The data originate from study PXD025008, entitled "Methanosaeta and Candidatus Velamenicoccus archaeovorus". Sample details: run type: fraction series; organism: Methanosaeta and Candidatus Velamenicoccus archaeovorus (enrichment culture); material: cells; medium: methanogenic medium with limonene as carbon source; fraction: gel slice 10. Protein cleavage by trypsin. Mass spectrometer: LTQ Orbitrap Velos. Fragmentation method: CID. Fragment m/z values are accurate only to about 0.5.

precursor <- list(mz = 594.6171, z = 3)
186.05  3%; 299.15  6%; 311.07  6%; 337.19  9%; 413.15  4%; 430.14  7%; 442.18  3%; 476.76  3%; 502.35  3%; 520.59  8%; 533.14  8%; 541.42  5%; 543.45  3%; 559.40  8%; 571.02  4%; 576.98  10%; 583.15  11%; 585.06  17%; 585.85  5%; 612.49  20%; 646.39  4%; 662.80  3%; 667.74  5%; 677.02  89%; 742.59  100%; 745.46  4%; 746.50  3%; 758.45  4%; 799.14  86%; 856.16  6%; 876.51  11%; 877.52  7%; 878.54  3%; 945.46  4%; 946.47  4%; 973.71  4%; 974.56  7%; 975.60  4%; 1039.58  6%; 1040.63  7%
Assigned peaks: 476.76 [y8++]; 576.98 [y10++ +AE]; 612.49 [y11++ +A]; 677.02 [y12++ +E]; 742.59 [y13++ +M]; 799.14 [y14++ +L]; 856.16 [y15++ +N]; 186.05 [b2 +AN]; 299.15 [b3 +L]; 430.14 [b4 +M]; 559.40 [b5 +E]; 646.39 [b12++]; 413.15 [b4-NH3]
Proposed peptide: ANLMEAAEGEKFENTK [very strong, 99%]
Elemental formula: C75H120N20O28S | Calculated monoisotopic mass: 1780.8302 Da | Share of listed intensity explained: 69% | Cleavages seen: 8 of 15 | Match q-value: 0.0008 | Precursor neutral mass: 1780.829 Da | Order taken from the database: A7-E8, G9-F12, E13-K16